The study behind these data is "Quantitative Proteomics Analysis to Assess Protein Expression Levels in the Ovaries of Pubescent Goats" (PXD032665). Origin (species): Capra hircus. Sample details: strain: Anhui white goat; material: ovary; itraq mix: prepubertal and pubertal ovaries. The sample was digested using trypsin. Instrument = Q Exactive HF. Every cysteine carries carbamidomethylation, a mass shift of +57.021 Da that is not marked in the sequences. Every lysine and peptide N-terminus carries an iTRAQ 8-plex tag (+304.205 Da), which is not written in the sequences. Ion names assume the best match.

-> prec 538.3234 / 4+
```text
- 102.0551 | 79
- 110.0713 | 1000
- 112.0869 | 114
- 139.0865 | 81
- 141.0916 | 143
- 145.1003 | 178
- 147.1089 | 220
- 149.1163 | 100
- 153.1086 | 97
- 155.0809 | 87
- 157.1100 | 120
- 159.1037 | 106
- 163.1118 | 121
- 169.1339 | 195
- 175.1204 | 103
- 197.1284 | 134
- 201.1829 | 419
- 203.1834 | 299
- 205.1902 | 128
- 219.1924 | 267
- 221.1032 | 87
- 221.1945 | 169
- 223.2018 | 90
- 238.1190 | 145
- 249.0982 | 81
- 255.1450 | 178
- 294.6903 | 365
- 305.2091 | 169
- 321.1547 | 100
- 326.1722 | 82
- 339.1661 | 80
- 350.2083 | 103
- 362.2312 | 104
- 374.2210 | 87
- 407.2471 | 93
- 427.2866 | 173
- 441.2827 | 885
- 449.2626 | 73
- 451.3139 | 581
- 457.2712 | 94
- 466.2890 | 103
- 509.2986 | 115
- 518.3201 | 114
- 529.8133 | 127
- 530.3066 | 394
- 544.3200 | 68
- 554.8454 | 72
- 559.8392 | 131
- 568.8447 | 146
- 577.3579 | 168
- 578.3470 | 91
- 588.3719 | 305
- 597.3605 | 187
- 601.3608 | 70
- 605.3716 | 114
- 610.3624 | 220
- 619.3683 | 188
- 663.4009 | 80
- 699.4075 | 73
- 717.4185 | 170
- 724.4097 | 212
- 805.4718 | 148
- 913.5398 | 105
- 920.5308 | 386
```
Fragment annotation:
| m/z | ion |
|---|---|
| 451.31 | y1 |
| 588.37 | y2 |
| 294.69 | y2++ |
| 717.42 | y3 |
| 913.54 | y5 |
| 457.27 | y5++ |
| 449.26 | b2 |
| 441.28 | b3++ |
| 518.32 | b5++ |
| 568.84 | b6++ |
| 619.37 | b7++ |
| 699.41 | y3-H2O |
| 350.21 | y3-H2O++ |
| 559.84 | b6-H2O++ |
| 610.36 | b7-H2O++ |
| 102.06 | E immonium |
| 110.07 | H immonium |
| 305.21 | intact tag |
Proposed sequence: SGKPGTTPVEHK [0.99]
Formula: C74[13C]21H160N25[15N]3O27; Precursor mass error: +1.0 ppm; Share of listed intensity explained: 42%; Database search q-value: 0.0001; Neutral mass: 2149.264 Da